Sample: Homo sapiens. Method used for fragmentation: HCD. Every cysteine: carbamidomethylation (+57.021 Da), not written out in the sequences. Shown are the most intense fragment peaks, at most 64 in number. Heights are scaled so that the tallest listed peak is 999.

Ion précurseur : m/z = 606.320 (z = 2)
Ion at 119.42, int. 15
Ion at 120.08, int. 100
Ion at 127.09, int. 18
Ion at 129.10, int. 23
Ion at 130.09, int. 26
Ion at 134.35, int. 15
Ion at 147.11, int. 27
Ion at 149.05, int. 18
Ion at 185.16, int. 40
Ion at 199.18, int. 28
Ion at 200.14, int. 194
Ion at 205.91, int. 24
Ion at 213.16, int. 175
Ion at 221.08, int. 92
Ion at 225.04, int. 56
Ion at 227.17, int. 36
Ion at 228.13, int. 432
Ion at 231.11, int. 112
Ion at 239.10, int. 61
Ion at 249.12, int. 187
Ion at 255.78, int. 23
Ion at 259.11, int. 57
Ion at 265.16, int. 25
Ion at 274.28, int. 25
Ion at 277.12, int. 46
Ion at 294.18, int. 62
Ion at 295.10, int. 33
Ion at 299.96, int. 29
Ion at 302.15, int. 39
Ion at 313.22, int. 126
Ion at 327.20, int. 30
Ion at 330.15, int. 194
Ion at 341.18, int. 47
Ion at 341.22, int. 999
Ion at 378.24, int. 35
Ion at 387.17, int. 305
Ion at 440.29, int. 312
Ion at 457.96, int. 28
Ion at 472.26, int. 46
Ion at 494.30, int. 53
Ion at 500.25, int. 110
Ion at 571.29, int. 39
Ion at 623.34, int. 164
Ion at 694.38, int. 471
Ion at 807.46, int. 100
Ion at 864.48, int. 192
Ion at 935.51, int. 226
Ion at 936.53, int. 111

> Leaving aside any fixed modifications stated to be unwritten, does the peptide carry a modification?
No reportable modification.

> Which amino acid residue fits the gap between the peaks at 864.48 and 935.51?
That is a gap of 71.03, so it matches alanine (A) (residue mass 71.04).

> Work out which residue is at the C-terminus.
K (lysine).

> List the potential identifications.
EFAGLAESIFK - 99%

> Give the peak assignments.
- immonium F, 120.08
- y1-H2O, 129.10
- y1-NH3, 130.09
- y1, 147.11
- a2, 249.12
- b2-H2O, 259.11
- b2, 277.12
- y2, 294.18
- b3-H2O, 330.15
- b4-H2O, 387.17
- y4, 494.30
- b5-H2O, 500.25
- b6-H2O, 571.29
- y5, 623.34
- y6, 694.38
- y7, 807.46
- y8, 864.48
- y9, 935.51